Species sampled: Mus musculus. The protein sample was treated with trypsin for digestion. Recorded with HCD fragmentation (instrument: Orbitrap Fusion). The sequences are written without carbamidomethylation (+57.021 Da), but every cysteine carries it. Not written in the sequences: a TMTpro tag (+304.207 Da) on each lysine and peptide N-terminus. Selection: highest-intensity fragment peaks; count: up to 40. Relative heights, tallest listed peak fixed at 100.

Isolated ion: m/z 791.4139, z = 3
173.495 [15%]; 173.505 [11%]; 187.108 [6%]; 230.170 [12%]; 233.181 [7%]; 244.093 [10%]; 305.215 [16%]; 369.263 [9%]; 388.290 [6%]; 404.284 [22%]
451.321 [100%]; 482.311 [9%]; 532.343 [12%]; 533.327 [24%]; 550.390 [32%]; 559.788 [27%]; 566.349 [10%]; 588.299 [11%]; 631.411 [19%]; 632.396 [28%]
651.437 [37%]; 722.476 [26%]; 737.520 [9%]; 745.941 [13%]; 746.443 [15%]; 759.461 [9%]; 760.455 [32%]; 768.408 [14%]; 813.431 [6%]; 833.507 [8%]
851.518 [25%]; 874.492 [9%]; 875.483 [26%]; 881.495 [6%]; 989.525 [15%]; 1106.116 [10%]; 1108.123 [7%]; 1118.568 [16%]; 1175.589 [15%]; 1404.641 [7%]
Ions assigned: int(SV) at 187.11 | int(NE) at 244.09 | tag ion at 305.22 | b1 at 404.28 | y1 at 451.32 | b2 at 532.34 | y2 at 550.39 | b3 at 631.41 | y3 at 651.44 | y4 at 722.48 | b4 at 760.46 | y5-H2O at 833.51 | y5 at 851.52 | b5 at 875.48 | b6 at 989.53 | b7 at 1118.57 | b8 at 1175.59 | b10-H2O at 1404.64
What it could be:
1. VQVQ[Deamidated]DNEGCSVEATVK [0.45]
2. VQ[Deamidated]VQDNEGCSVEATVK [0.45]
3. VQVQDN[Deamidated]EGCSVEATVK [0.05]
Localization is not certain.
Observed mass: 2371.220 Da